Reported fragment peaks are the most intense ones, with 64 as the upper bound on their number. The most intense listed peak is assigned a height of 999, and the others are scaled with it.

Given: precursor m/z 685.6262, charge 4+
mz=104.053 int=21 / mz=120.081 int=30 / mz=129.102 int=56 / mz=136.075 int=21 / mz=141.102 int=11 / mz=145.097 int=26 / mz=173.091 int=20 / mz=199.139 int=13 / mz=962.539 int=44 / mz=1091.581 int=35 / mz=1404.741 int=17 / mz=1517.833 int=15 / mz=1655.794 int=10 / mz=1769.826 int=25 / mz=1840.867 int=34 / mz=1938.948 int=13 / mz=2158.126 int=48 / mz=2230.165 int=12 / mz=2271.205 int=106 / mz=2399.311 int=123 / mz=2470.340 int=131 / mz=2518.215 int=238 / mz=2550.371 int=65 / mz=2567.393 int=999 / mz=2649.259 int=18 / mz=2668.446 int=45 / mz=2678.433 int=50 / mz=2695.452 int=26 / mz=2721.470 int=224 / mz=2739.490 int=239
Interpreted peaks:
y7 962.539
y8 +E 1091.581
y11 +VVD 1404.741
y12 +I 1517.833
y17 2158.126
y18 +L 2271.205
y19 +K 2399.311
y20 +A 2470.340
y21 +P 2567.393
y22 +T 2668.446
b2 +AT 173.091
y21-NH3 2550.371
a2 145.097
precursor 2739.490
imm F 120.081
Leading candidate: ATPAKLNRQNQIVVDEIRERLFE 0.90
Modifications: none
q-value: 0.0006
Source protein: Myeloperoxidase (Mpo, P11247)
Residues: 526-548
Taxon: Mus musculus
Neutral mass: 2738.476 Da
Order taken from the database: N7-Q11, V13-D15, I17-E23

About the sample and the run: Derived from Mus musculus. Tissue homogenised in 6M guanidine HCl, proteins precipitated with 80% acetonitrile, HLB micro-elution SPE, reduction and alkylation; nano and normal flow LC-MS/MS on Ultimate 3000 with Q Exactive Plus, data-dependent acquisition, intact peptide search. The sample: extract: 80% acetonitrile supernatant, HLB solid phase extraction, reduced and alkylated peptides. Undigested sample; no protease applied.